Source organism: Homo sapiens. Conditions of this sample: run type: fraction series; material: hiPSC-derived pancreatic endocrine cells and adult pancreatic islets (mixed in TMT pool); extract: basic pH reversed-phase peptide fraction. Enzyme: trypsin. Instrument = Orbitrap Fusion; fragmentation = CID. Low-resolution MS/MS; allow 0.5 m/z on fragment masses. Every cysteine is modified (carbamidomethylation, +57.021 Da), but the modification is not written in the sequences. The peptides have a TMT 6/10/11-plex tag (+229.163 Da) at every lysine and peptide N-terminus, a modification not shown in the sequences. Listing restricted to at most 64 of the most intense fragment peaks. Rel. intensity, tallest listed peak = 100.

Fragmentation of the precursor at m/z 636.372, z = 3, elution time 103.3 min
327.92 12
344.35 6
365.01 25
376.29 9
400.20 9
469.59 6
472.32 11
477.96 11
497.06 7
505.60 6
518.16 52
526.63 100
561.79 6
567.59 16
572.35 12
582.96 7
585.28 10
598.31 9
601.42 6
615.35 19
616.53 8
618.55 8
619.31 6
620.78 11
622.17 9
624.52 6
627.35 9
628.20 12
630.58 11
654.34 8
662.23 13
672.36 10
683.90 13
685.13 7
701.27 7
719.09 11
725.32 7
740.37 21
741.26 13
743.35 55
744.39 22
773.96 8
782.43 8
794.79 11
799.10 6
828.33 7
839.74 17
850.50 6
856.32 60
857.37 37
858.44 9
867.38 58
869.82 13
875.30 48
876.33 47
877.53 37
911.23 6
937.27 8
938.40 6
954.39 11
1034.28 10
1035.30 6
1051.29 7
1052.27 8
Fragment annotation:
- 472.32: b_2
- 477.96: y_8^2+
- 526.63: y_9^2+
- 582.96: y_10^2+
- 585.28: b_3
- 598.31: y_5-17
- 615.35: y_5
- 616.53: y_5 isotope
- 618.55: y_11^2+
- 630.58: parent-18^3+
- 654.34: b_4-18
- 662.23: y_12^2+
- 672.36: b_4
- 725.32: b_5-18
- 743.35: b_5
- 744.39: b_5 isotope
- 782.43: y_14^2+
- 856.32: b_6
- 867.38: b_14^2+
- 954.39: y_8
Top hit: NQLSALPPELGNLRR (0.99)
PTMs: only the fixed ones | Formula: C80[13C]4H144N25[15N]O24 | Theoretical neutral mass: 1906.0951 Da | Matched intensity: 43% | Backbone bonds with an ion: 9 of 14 | From protein: Protein scribble homolog (SCRIB, Q14160) | Taxon: Homo sapiens | Neutral mass: 1906.094 Da